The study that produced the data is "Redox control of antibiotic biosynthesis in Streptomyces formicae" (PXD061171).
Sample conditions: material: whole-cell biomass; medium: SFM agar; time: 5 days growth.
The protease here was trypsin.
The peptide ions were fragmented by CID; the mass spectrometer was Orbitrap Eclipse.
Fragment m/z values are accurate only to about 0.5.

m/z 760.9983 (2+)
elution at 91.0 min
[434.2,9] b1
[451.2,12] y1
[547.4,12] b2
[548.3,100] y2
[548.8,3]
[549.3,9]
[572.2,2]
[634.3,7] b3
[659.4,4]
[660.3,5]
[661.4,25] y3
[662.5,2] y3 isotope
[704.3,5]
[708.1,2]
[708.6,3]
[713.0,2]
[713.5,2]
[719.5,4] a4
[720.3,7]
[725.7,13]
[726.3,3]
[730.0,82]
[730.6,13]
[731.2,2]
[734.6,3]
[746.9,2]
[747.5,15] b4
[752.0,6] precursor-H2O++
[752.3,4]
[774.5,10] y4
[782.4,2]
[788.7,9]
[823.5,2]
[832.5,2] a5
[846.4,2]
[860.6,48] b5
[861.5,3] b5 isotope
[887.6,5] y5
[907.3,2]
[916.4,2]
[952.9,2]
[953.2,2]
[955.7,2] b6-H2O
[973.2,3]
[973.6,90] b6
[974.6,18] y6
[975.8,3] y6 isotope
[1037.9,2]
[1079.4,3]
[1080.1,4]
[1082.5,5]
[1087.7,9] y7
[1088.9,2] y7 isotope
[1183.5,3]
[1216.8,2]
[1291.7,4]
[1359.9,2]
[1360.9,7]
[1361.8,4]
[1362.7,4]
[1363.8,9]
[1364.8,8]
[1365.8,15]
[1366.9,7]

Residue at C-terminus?
That is lysine (K).

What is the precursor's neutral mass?
1519.982 Da, the result of (m/z minus 1.00728) times 2.

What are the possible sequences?
(tmtpro)-ELSLLLPK(tmtpro)
Posterior probability: 0.99

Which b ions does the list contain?
b1, b2, b3, b4, b5 and b6.

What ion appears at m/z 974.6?
m/z: 974.6 | Ion: y6 | Description: the last 6 residues (SLLLPK), charge 1+